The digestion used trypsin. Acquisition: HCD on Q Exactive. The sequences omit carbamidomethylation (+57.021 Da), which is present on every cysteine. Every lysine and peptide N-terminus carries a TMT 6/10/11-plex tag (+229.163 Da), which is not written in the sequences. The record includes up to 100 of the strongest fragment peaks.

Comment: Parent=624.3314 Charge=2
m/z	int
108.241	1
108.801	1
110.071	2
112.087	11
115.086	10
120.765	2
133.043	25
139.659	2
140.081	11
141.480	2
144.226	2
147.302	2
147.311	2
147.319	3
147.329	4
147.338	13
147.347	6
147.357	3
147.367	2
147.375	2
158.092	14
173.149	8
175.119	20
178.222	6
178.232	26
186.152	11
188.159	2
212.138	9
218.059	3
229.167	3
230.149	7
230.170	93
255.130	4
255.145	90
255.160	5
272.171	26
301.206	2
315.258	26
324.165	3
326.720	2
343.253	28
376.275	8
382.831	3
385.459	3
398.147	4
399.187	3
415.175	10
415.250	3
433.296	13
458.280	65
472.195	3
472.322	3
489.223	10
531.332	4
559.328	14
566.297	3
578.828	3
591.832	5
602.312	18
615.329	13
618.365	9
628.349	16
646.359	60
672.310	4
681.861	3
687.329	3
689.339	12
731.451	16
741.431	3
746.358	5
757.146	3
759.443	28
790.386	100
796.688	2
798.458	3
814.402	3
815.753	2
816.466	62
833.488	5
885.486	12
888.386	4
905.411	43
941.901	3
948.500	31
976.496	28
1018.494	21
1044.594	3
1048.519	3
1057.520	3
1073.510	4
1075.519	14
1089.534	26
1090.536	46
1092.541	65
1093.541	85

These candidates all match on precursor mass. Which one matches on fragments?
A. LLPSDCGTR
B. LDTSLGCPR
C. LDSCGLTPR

B, peptide LDTSLGCPR.

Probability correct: 0.99
Marked peaks: 112.09 R-NH3 immonium, 133.04 C(cam) immonium, 158.09 y1-NH3, 175.12 y1, 218.06 int. GC, 230.17 tag ion, 255.15 y2-NH3, 272.17 y2, 315.26 a1, 343.25 b1, 415.18 y3-NH3, 458.28 b2, 472.20 y4-NH3, 489.22 y4, 531.33 a3, 559.33 b3, 602.31 y5, 615.33 p-H2O²⁺, 618.37 a4, 628.35 b4-H2O, 646.36 b4, 672.31 y6-NH3, 689.34 y6, 731.45 a5, 741.43 b5-H2O, 759.44 b5, 790.39 y7, 798.46 b6-H2O, 816.47 b6, 888.39 y8-NH3, 905.41 y8, 948.50 a7, 976.50 b7